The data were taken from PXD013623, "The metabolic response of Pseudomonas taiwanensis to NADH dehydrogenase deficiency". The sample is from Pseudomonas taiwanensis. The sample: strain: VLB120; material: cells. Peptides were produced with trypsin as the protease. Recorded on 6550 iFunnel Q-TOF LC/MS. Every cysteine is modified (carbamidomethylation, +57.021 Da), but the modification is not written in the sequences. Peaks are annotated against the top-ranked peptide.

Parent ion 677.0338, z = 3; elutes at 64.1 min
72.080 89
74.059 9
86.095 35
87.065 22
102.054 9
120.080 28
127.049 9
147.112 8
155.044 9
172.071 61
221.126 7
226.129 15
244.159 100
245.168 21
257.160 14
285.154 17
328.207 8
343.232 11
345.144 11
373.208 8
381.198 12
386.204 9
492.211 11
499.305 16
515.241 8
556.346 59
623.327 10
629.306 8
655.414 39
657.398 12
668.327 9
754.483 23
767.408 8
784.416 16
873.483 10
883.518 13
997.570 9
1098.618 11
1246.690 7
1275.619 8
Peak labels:
y1 147.112
y1^2 74.059
y3 343.232
y6 556.346
y7 655.414
y7^2 328.207
y8 754.483
y9 883.518
y10 997.570
y11 1098.618
b2 172.071
b3 285.154
b4 386.204
b5 515.241
b8 784.416
b12 1275.619
b2-NH3 155.044
b7-NH3 668.327
b8-NH3 767.408
a3 257.160
Imm-V 72.080
Imm-L/I 86.095
Imm-E 102.054
Imm-F 120.080
Likeliest peptide: GNITEGLVFTNEVVGGVVPK (confidence 0.99)
PTMs: none
Formula: C91H149N23O29
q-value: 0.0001
Protein match: Elongation factor G (fusA, A0ABR6VEI6)
Organism: Pseudomonas taiwanensis